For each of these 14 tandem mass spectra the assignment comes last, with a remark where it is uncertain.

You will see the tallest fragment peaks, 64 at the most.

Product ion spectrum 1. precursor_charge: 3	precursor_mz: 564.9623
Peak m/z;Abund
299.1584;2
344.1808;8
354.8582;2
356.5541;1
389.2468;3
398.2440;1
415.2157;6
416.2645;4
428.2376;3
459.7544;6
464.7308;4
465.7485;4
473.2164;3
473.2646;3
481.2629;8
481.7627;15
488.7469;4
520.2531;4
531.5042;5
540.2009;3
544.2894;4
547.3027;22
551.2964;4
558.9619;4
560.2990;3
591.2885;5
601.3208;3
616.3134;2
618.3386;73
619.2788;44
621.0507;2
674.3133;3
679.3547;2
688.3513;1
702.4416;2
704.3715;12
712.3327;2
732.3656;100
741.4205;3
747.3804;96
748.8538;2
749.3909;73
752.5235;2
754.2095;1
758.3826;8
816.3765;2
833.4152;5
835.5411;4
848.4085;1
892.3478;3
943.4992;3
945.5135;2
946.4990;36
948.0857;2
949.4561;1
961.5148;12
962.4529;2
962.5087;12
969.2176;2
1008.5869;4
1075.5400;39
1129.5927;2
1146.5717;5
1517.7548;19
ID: AREDFIK[hydroxyisobutyryl]EAMQIR (prob. 0.90)
Share of listed intensity explained: 67%
Residues whose order the peaks leave open: A1-F5, Q11-R13
Ions assigned: 344.1808 internal-K[hydroxyisobutyryl]E, 415.2157 internal-K[hydroxyisobutyryl]EA, 416.2645 y3, 481.2629 y7 2+, 547.3027 y4, 558.9619 prec-H2O 3+, 591.2885 a5, 601.3208 y5-NH3, 618.3386 y5, 619.2788 b5, 704.3715 a6, 732.3656 b6, 747.3804 y6, 943.4992 y7-H2O, 946.4990 b7, 961.5148 y7, 1075.5400 b8, 1146.5717 b9

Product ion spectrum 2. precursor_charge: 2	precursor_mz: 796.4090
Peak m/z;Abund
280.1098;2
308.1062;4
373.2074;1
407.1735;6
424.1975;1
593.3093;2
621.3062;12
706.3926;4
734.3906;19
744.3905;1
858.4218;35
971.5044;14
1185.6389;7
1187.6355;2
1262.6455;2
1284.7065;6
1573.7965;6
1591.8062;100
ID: C[Carbamidomethyl]FVK[hydroxyisobutyryl]LPEGTTPEK (prob. 0.40); else something unlisted (prob. 0.60)
Ions assigned: 280.1098 a2, 308.1062 b2, 373.2074 y3, 407.1735 b3, 593.3093 a4, 621.3062 b4, 706.3926 a5, 734.3906 b5, 858.4218 y8, 971.5044 y9, 1185.6389 y10, 1284.7065 y11, 1591.8062 prec

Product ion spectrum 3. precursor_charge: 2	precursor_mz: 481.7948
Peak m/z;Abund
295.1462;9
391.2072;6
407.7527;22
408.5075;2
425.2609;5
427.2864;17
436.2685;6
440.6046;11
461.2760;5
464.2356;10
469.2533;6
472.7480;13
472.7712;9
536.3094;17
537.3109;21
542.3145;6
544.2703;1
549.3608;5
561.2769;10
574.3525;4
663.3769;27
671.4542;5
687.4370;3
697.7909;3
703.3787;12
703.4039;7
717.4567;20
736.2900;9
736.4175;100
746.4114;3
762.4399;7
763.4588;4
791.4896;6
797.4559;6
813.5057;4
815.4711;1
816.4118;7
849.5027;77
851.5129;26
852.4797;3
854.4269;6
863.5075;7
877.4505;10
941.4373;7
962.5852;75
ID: ILK[Lactyl]FLEK (prob. 0.75); else something unlisted (prob. 0.25)
Ions assigned: 425.2609 y6 2+, 427.2864 b3, 536.3094 y4, 574.3525 b4, 687.4370 b5, 736.4175 y5, 849.5027 y6, 962.5852 prec

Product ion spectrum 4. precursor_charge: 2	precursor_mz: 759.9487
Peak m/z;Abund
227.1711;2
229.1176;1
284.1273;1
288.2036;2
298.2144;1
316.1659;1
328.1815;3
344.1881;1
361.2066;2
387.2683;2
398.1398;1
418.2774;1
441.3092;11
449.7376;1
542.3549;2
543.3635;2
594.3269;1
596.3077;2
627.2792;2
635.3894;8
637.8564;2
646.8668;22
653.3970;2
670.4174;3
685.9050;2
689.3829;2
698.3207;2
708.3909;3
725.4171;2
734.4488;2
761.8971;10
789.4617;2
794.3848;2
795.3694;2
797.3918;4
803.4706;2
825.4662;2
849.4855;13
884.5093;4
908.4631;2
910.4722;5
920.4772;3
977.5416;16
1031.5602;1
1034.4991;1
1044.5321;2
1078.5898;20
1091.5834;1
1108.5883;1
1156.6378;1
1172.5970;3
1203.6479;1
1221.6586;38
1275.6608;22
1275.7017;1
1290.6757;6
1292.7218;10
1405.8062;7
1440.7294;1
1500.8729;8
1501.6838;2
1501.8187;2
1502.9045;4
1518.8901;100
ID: IIK[hydroxyisobutyryl]TQDVFTVIR (prob. 0.90)
Share of listed intensity explained: 59%
Residues whose order the peaks leave open: F8-T9, I11-R12
Ions assigned: 227.1711 b2, 288.2036 y2, 387.2683 y3, 441.3092 b3, 542.3549 b4, 635.3894 y5, 637.8564 y10-H2O 2+, 646.8668 y10 2+, 653.3970 b5-NH3, 670.4174 b5, 734.4488 y6, 849.4855 y7, 884.5093 b7, 977.5416 y8, 1078.5898 y9, 1275.7017 y10-NH3, 1292.7218 y10, 1405.8062 y11, 1518.8901 prec

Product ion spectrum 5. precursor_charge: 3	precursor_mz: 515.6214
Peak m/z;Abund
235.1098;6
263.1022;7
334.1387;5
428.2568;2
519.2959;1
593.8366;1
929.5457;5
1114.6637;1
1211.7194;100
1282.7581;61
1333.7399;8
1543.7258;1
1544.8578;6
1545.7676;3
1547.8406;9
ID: DFAPGKPLK[Lactyl]C[Carbamidomethyl]VIK (prob. 0.40); else something unlisted (prob. 0.60)
Ions assigned: 235.1098 a2, 263.1022 b2, 334.1387 b3, 428.2568 y11 3+, 519.2959 y4, 929.5457 y7, 1114.6637 y9, 1211.7194 y10, 1282.7581 y11, 1544.8578 prec

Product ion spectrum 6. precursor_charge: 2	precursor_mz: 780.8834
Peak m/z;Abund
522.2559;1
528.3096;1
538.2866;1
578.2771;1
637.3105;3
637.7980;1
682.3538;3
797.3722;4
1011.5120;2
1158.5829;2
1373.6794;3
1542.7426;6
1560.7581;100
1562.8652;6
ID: TSVDFK[hydroxyisobutyryl]DTDYKR (prob. 0.40); else something unlisted (prob. 0.60)
Ions assigned: 637.3105 y9 2+, 682.3538 y5, 1011.5120 y7, 1158.5829 y8, 1560.7581 prec

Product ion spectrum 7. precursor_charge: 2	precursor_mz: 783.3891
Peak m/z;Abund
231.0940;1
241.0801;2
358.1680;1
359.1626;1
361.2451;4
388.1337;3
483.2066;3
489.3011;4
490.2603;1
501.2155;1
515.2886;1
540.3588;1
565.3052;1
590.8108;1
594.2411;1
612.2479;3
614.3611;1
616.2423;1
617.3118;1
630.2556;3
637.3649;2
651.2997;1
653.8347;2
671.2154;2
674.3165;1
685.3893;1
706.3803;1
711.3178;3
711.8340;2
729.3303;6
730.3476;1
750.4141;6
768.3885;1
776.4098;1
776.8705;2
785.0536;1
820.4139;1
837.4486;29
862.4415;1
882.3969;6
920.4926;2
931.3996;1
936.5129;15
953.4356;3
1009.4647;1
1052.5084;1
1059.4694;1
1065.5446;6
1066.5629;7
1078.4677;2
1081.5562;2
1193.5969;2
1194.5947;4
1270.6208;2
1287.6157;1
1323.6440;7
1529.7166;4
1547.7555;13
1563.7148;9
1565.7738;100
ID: ELEEEVSNFQK[hydroxyisobutyryl]K (prob. 0.90)
Share of listed intensity explained: 68%
Residues whose order the peaks leave open: E1-L2, N8-F9, K11-K12
Ions assigned: 361.2451 y2, 388.1337 internal-EEE, 483.2066 b4-H2O, 489.3011 y3, 501.2155 b4, 612.2479 b5-H2O, 630.2556 b5, 711.3178 b6-H2O, 729.3303 b6, 750.4141 y5, 820.4139 y6-NH3, 837.4486 y6, 936.5129 y7, 1059.4694 b9-H2O, 1065.5446 y8, 1194.5947 y9, 1323.6440 y10, 1565.7738 prec

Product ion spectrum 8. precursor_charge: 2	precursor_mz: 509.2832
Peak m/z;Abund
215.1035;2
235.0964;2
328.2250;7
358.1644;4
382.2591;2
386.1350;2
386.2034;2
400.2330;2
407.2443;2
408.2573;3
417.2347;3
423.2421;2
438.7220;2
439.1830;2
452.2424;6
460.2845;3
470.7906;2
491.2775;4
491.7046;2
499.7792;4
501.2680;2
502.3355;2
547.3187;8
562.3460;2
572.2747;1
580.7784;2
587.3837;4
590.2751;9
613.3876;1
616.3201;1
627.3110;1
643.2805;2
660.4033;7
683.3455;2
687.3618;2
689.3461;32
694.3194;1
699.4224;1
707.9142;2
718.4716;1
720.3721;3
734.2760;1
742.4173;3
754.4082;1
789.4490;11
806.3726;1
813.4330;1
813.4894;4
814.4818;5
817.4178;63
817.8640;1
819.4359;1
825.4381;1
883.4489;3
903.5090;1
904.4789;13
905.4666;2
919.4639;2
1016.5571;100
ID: LDELSAK[hydroxyisobutyryl]R (prob. 0.40); else something unlisted (prob. 0.60)
Ions assigned: 358.1644 b3, 460.2845 y3, 547.3187 y4, 660.4033 y5, 789.4490 y6, 825.4381 b7-H2O, 904.4789 y7

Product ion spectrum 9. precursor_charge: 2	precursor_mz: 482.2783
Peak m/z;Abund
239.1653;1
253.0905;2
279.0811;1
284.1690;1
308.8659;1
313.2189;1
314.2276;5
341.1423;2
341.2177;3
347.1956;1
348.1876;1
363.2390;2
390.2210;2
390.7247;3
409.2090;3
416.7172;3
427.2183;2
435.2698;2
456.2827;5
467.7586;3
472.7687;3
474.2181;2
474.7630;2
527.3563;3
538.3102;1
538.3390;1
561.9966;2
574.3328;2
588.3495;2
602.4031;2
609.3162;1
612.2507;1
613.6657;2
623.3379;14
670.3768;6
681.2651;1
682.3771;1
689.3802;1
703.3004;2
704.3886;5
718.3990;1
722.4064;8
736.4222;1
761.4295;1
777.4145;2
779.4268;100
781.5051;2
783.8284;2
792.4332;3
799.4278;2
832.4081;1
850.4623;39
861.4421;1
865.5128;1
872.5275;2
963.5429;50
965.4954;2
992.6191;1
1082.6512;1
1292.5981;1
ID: LAGVK[hydroxyisobutyryl]DFK (prob. 0.90)
Share of listed intensity explained: 72%
Residues whose order the peaks leave open: F7-K8
Ions assigned: 341.2177 b4, 390.2210 y6 2+, 409.2090 y3, 623.3379 y4, 670.3768 b6, 704.3886 y5-H2O, 722.4064 y5, 779.4268 y6, 799.4278 b7-H2O, 850.4623 y7, 963.5429 prec

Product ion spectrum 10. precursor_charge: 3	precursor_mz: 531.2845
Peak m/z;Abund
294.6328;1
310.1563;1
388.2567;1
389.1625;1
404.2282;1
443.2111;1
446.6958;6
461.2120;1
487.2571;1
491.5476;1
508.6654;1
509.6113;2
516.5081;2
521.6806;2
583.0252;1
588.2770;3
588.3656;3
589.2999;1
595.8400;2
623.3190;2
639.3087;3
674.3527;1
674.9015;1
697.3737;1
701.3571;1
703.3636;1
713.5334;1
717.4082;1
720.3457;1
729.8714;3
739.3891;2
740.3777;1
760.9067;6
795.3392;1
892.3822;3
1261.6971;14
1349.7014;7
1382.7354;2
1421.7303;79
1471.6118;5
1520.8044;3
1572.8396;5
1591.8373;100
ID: AVC[Carbamidomethyl]SKDK[hydroxyisobutyryl]ESLLAGK (prob. 0.20); else AVC[Carbamidomethyl]SK[hydroxyisobutyryl]DKESLLAGK (prob. 0.20); else something unlisted (prob. 0.60)
Positional isomers that this scan does not fully resolve.
Ions assigned for the first candidate: 388.2567 y4, 588.3656 y6, 717.4082 y7, 760.9067 y13 2+, 1261.6971 y11, 1421.7303 y12, 1520.8044 y13, 1591.8373 prec

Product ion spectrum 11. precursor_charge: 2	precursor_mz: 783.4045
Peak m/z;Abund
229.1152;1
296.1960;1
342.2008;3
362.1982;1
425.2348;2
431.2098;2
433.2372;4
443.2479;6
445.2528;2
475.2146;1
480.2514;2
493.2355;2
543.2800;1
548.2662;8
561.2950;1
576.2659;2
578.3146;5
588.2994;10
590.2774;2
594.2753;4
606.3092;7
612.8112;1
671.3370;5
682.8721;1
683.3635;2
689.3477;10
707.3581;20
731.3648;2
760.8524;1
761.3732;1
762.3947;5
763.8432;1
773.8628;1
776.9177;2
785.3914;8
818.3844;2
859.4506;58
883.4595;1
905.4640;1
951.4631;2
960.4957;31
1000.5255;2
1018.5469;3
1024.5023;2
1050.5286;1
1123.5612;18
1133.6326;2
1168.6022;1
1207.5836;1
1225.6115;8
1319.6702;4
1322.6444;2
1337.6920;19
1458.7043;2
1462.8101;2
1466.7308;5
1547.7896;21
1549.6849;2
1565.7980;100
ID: VEITYTPK[hydroxyisobutyryl]DGTQK (prob. 0.90)
Share of listed intensity explained: 77%
Residues whose order the peaks leave open: G10-K13
Ions assigned: 229.1152 b2, 342.2008 b3, 425.2348 b4-H2O, 433.2372 y4, 443.2479 b4, 548.2662 y5, 578.3146 a5, 588.2994 b5-H2O, 606.3092 b5, 612.8112 y10 2+, 689.3477 b6-H2O, 707.3581 b6, 762.3947 y6, 859.4506 y7, 960.4957 y8, 1000.5255 b8-H2O, 1018.5469 b8, 1123.5612 y9, 1207.5836 y10-NH3, 1319.6702 y11-H2O, 1337.6920 y11, 1466.7308 y12, 1565.7980 prec

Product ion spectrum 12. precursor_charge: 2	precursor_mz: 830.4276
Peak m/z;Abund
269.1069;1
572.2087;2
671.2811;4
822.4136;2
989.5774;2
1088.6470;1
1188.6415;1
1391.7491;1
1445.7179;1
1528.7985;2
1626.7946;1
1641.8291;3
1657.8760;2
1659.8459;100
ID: MHSSEVGPFVSK[hydroxyisobutyryl]IR (prob. 0.35); else something unlisted (prob. 0.65)
Ions assigned: 269.1069 b2, 572.2087 b5, 671.2811 b6, 989.5774 y8, 1088.6470 y9, 1391.7491 y12, 1528.7985 y13, 1659.8459 prec

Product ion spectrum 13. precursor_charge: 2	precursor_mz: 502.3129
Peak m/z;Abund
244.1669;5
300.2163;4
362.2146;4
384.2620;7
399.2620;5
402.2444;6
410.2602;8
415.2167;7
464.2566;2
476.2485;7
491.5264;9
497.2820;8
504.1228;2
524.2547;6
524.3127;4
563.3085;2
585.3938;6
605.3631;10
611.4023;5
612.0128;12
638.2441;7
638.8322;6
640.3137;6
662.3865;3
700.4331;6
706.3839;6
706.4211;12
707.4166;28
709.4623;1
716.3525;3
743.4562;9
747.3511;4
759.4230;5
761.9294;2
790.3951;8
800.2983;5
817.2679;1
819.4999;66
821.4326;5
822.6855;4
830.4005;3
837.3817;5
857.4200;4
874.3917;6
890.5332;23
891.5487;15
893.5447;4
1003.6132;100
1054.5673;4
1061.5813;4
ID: LALTK[hydroxyisobutyryl]FPK (prob. 0.85); else something unlisted (prob. 0.15)
Share of listed intensity explained: 27%
Residues whose order the peaks leave open: K5-F6, P7-K8
Ions assigned: 244.1669 y2, 399.2620 b4, 410.2602 y6 2+, 605.3631 y4, 706.4211 y5, 819.4999 y6, 890.5332 y7

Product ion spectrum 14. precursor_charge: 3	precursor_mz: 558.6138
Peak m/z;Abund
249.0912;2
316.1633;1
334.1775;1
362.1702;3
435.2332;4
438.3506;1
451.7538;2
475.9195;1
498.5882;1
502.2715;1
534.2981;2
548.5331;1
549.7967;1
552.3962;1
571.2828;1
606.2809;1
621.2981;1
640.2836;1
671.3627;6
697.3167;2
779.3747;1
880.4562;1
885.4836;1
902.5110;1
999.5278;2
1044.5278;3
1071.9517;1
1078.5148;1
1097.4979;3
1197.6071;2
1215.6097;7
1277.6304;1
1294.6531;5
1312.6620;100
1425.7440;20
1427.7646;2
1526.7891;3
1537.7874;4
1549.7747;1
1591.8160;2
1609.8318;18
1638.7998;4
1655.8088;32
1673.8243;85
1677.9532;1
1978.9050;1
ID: M[Oxidation]TLPSENK[hydroxyisobutyryl]HVYPR (prob. 0.90)
Share of listed intensity explained: 72%
Residues whose order the peaks leave open: S5-E6, Y11-R13
Ions assigned: 249.0912 b2, 334.1775 a3, 362.1702 b3, 435.2332 y3, 475.9195 y11 3+, 534.2981 y4, 671.3627 y5, 885.4836 y6, 999.5278 y7, 1197.6071 y9-H2O, 1215.6097 y9, 1294.6531 y10-H2O, 1312.6620 y10, 1425.7440 y11, 1526.7891 y12, 1673.8243 prec

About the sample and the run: The origin of the sample is Mus musculus. Kidney tissue ground in liquid nitrogen and lysed in 8 M urea with deacetylase inhibitors (NAM, TSA). Proteins reduced with DTT, alkylated with iodoacetamide and digested with trypsin. Lactyl-lysine peptides enriched, analysed by LC-MS/MS on a timsTOF Pro. The protease used was trypsin. For these measurements the instrument was timsTOF Pro. Fragment peaks have been charge-reduced to 1+ wherever their charge could be determined.